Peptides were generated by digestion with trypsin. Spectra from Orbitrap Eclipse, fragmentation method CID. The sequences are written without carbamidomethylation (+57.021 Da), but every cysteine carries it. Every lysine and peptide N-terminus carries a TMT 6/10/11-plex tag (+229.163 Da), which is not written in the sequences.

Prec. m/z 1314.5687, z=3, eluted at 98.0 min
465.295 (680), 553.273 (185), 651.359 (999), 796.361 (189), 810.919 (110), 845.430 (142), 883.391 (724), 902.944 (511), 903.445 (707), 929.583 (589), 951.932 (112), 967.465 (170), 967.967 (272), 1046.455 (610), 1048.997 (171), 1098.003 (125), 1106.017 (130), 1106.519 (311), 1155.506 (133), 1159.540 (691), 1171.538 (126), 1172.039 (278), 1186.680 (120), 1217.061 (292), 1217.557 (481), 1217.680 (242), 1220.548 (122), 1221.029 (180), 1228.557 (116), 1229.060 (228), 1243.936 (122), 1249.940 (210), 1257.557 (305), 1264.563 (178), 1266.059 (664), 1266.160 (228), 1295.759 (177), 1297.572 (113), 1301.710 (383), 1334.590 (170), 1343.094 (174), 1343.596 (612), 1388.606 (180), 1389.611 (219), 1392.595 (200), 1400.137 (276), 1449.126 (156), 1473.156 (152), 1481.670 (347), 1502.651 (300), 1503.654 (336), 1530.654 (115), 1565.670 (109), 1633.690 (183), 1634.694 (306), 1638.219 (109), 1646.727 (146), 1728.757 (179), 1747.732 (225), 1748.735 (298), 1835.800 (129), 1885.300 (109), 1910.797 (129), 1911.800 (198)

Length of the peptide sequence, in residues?
Residue count: 28.

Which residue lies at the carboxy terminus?
Arginine (R)

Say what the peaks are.
553.273: y4; 796.361: y6; 883.391: y7; 1046.455: y8; 1159.540: y9; 1388.606: y11; 1502.651: y12; 1633.690: y13; 1747.732: y14; 1910.797: y15; 929.583: b4; 465.295: b4²⁺; 1186.680: b6; 1301.710: b7; 651.359: b7²⁺; 810.919: b10²⁺; 951.932: b12²⁺; 845.430: b11-H3PO4²⁺; 902.944: b12-H3PO4²⁺; 967.465: b13-H3PO4²⁺; 1048.997: b14-H3PO4²⁺; 1106.017: b15-H3PO4²⁺; 1171.538: b16-H3PO4²⁺; 1228.557: b17-H3PO4²⁺; 1343.094: b19-H3PO4²⁺; 903.445: b12-H3PO4²⁺+i; 967.967: b13-H3PO4²⁺+i; 1106.519: b15-H3PO4²⁺+i; 1172.039: b16-H3PO4²⁺+i; 1229.060: b17-H3PO4²⁺+i; 1389.611: y11+i; 1503.654: y12+i; 1634.694: y13+i; 1748.735: y14+i; 1911.800: y15+i

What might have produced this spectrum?
NKIDQEDSTMS[+79.9663]DEYNMNNDLYSNEYTNR
Reliability: 0.85
Could also be: NKIDQEDS[+79.9663]TMSDEYNMNNDLYSNEYTNR (confidence 0.05); NKIDQEDST[+79.9663]MSDEYNMNNDLYSNEYTNR (confidence 0.05)

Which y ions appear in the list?
y4, y6, y7, y8, y9, y11, y12, y13, y14 and y15.

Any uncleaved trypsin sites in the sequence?
Cleavage was missed after K2, for a total of 1.

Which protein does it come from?
Uncharacterized protein (PF3D7_1241200, Q8I517), residues 855 to 882.